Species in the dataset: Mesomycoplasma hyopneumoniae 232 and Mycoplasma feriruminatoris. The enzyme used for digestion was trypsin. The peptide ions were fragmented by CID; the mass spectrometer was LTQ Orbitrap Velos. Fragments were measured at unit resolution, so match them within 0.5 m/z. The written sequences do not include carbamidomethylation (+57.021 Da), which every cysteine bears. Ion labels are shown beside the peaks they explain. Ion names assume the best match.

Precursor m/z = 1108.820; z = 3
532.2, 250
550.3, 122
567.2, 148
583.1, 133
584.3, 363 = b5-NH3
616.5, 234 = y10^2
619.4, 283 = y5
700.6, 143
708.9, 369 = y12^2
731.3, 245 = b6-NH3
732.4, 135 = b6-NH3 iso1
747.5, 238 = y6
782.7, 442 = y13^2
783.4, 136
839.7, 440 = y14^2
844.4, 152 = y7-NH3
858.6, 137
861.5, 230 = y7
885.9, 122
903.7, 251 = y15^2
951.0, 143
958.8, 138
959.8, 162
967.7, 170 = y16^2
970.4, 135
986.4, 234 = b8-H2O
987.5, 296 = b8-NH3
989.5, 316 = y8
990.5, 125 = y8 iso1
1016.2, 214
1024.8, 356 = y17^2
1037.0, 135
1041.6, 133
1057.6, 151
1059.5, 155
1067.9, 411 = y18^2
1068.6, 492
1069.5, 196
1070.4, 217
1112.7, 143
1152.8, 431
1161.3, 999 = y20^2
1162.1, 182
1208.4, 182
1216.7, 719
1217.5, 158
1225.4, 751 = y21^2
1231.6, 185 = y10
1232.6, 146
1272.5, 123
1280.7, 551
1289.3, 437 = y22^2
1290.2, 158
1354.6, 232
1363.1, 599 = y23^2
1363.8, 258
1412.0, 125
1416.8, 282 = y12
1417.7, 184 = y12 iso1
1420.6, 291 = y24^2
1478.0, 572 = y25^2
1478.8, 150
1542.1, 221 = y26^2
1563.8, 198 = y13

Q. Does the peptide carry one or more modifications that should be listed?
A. The answer is no.

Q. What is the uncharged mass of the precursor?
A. M = (m/z − 1.00728) × 3 = 3323.438 Da.

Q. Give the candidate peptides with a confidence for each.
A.
1) QNQDDFQQVSSNQQNFGQNQQNQSGYHR: very strong, 99%